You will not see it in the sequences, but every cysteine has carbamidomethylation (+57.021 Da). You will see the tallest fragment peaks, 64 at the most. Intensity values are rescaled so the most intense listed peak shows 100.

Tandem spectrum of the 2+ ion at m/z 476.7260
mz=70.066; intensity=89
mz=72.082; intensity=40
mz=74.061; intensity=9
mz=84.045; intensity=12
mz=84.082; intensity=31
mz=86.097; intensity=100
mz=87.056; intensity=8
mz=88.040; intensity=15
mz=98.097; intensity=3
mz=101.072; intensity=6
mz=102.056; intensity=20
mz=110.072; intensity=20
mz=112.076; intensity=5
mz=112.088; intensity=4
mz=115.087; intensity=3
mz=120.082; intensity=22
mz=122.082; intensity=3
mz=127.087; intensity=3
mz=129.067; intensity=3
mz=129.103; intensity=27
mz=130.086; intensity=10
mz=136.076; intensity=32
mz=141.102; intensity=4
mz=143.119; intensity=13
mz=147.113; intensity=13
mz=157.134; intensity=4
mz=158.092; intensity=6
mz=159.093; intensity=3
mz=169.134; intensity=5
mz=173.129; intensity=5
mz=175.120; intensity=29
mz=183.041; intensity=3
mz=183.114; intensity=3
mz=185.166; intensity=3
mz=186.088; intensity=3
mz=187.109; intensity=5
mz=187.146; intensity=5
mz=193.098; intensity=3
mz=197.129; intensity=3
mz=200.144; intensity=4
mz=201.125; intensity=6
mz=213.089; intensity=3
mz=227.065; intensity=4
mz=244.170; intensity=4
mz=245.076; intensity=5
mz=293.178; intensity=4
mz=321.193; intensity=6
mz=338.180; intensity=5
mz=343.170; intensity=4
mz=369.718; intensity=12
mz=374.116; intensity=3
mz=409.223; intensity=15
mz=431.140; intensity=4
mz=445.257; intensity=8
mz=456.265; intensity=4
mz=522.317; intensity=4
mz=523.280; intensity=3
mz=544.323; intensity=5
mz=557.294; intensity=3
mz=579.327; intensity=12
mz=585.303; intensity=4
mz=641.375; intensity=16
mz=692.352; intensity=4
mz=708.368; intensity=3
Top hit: [Formyl]-TDEGIAYR 75%
Measured neutral mass: 951.437 Da
Fragment assignments:
74.061	imm T
84.045	imm E-H2O
86.097	imm L/I
88.040	imm D
102.056	a1
136.076	imm Y
158.092	y1-NH3
175.120	y1
227.065	b2-H2O
245.076	b2
338.180	y2
374.116	b3
409.223	y3
431.140	b4
579.327	y5
708.368	y6

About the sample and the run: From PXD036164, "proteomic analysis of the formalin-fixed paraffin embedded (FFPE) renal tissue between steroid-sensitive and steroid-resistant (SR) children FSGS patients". The sample was obtained from Homo sapiens. Sample details: material: kidney biopsy, formalin-fixed paraffin-embedded; clinical group: focal segmental glomerulosclerosis (children). Proteins were digested with trypsin. Instrument and fragmentation method: Q Exactive HF, HCD.